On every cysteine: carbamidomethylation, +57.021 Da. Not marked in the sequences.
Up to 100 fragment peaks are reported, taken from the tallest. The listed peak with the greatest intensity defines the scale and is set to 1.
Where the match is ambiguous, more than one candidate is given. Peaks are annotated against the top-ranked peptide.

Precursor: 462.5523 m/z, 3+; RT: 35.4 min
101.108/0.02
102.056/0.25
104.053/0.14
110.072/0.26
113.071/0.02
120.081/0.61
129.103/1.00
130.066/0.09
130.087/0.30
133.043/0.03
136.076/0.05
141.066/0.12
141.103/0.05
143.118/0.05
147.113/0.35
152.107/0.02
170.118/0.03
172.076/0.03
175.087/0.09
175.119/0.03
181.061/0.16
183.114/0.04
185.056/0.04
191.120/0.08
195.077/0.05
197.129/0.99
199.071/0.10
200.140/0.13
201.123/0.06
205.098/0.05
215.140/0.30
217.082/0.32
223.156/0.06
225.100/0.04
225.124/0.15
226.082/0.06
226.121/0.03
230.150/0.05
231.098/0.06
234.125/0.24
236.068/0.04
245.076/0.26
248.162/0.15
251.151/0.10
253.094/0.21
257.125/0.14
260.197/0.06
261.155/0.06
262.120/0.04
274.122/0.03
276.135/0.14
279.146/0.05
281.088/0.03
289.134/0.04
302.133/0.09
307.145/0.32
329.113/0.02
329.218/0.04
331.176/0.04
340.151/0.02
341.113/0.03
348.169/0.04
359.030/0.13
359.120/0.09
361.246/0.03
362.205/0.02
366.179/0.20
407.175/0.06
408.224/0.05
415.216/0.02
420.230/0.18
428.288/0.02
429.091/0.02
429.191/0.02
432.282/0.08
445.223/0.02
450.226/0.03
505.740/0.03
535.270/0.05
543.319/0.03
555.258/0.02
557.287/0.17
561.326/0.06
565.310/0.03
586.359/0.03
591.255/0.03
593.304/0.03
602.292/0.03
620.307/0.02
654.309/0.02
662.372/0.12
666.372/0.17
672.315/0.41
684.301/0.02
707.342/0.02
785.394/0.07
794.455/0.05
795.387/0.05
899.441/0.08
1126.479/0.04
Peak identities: 101.108 immonium K; 102.056 a1; 110.072 immonium H; 129.103 y1-H2O; 130.087 y1-NH3; 133.043 immonium C(cam); 147.113 y1; 215.140 a2; 225.124 b2-H2O; 279.146 y4^2; 289.134 y2-H2O; 307.145 y2; 340.151 b3-H2O; 341.113 int(DEN-H2O); 359.120 int(DEN); 366.179 int(IDH); 420.230 y3; 450.226 y7^2; 505.740 y8-H2O^2; 557.287 y4; 654.309 y5-H2O; 672.315 y5; 785.394 y6; 899.441 y7; 1126.479 y9-NH3
Rank 1: ELDENIDHLCK (very high)
Mods: only the fixed ones | Monoisotopic mass: 1384.6293 Da | Mass error: +4.2 ppm | Matched intensity: 40% | Cleavages seen: 7 of 10 | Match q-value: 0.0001 | Protein: Uncharacterized protein (FUT82_10905, A0A0B7GVF9) | Location: 266-276 | Order taken from the database: E1-E4
Likely interfering peptide: KTVVTGIEM[Oxidation]FNK/3 at m/z 461.58, with 230.150 b2; 261.155 y2; 329.218 b3; 408.224 y3; 428.288 b4; 555.258 y4; 586.359 b6; 684.301 y5

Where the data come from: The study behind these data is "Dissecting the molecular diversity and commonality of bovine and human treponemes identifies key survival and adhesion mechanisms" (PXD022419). The sample: material: cell pellet. The protease used was trypsin. The peptides were measured on Q Exactive.